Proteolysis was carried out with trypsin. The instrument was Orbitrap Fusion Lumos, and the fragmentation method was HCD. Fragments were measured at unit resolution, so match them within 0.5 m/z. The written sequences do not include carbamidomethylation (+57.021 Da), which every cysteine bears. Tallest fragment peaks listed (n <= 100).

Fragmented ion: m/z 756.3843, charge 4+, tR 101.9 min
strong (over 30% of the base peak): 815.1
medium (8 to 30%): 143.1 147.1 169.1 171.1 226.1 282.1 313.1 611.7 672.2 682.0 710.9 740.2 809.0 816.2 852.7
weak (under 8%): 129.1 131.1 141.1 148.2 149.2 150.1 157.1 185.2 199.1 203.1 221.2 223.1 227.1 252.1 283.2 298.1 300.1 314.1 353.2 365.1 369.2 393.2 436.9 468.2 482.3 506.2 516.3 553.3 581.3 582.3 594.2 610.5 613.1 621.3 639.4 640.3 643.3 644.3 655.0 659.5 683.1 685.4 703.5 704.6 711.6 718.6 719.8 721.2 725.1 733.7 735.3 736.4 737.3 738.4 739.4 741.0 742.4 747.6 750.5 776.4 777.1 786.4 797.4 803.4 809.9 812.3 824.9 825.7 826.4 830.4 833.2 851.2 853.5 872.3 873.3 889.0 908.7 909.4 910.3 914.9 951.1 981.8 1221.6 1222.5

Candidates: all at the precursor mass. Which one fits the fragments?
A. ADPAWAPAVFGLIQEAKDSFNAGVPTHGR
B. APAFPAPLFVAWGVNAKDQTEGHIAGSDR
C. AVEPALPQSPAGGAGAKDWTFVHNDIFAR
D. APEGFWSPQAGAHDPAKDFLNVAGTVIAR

Which one? C, AVEPALPQSPAGGAGAKDWTFVHNDIFAR.

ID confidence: 0.99
Identified fragments: 393.2 (y3), 506.2 (y4), 621.3 (y5), 735.3 (y6), 872.3 (y7), 889.0 (y15 2+), 710.9 (y20 3+), 740.2 (y21 3+), 815.1 (y23 3+), 852.7 (y24 3+), 171.1 (b2), 300.1 (b3), 468.2 (b5), 581.3 (b6), 282.1 (b3-H2O), 143.1 (a2), 809.0 (y23-H2O 3+ or b18 2+), 736.4 (y6 isotope), 873.3 (y7 isotope)